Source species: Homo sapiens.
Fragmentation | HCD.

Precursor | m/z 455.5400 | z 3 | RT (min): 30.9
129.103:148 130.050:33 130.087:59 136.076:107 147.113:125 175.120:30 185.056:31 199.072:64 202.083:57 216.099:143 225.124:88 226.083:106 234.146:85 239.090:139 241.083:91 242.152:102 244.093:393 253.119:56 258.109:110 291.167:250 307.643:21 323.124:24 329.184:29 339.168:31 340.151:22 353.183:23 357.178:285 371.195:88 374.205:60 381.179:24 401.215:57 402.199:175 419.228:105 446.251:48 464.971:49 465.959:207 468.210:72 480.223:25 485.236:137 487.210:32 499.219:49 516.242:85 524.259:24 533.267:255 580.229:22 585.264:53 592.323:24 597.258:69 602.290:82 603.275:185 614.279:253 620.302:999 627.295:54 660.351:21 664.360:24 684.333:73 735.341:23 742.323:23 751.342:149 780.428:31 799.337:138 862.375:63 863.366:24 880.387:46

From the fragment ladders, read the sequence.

The neutral mass calculated from the precursor m/z 455.5400 and charge 3+ is 1363.598 Da.

y ladder from the C-terminus, baseline water + proton = 19.018:
y1 147.113: +128.095 = K
y2 234.146: +87.033 = S
y3 291.167: +57.021 = G
y4 419.228: +128.061 = Q
y5 533.267: +114.039 = N
y6 620.302: +87.035 = S
y7 751.342: +131.040 = M
y8 880.387: +129.045 = E
Whole peptide (MH+) minus the last y ion: 484.22 = a stretch of undetermined residues

Reading from the N-terminal end, the b series starts at a proton (1.007):
b2 244.093: +243.086 = a gap that may be D + Q, or E + N, or G + W (this step gives no order)
b3 357.178: +113.085 = L/I
b4 485.236: +128.058 = Q
b5 614.279: +129.043 = E

Putting the steps together: (243.086 Da)LQEMSNQGSK. This is not a full sequence. I and L are not distinguished.

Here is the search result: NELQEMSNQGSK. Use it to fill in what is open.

The gap of 243.086 is NE, calculated 243.086.
Its calculated mass is 1363.604 Da, and the precursor gives 1363.598.

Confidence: very likely
Identified fragments: y1 147.113, y2 234.146, y3 291.167, y4 419.228, y5 533.267, y6 620.302, y7 751.342, y8 880.387, b2 244.093, b3 357.178, b4 485.236, b5 614.279, y1-H2O 129.103, y1-NH3 130.087, y4-H2O 401.215, y4-NH3 402.199, y5-NH3 516.242, y6-H2O 602.290, y6-NH3 603.275, y8-H2O 862.375, y8-NH3 863.366, b2-H2O 226.083, b3-H2O 339.168, b3-NH3 340.151, b4-NH3 468.210, b5-NH3 597.258, a2 216.099, a3 329.184, int SN 202.083, int LQ 242.152, int QE 258.109, int ELQ-H2O 353.183, int ELQ 371.195